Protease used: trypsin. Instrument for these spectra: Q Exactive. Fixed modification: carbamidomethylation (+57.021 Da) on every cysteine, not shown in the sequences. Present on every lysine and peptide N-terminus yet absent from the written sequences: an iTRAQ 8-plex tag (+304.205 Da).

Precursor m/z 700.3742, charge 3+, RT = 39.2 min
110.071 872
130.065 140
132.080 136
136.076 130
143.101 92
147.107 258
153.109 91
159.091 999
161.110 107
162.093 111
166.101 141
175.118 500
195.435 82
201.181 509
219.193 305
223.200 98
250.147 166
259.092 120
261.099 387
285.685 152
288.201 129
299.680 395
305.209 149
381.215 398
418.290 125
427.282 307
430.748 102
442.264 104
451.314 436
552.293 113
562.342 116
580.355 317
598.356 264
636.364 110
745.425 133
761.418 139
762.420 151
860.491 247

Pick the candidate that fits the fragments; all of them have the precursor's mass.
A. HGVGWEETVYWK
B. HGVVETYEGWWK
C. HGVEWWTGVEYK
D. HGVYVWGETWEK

HGVYVWGETWEK (D).

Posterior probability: 99%
Identified fragments:
110.071	H immonium
136.076	Y immonium
159.091	W immonium
250.147	b_2^2+
299.680	b_3^2+
305.209	whole tag
381.215	b_4^2+
430.748	b_5^2+
442.264	b_1
451.314	y_1
552.293	b_7^2+
562.342	y_2-H2O
580.355	y_2
598.356	b_3
761.418	b_4
860.491	b_5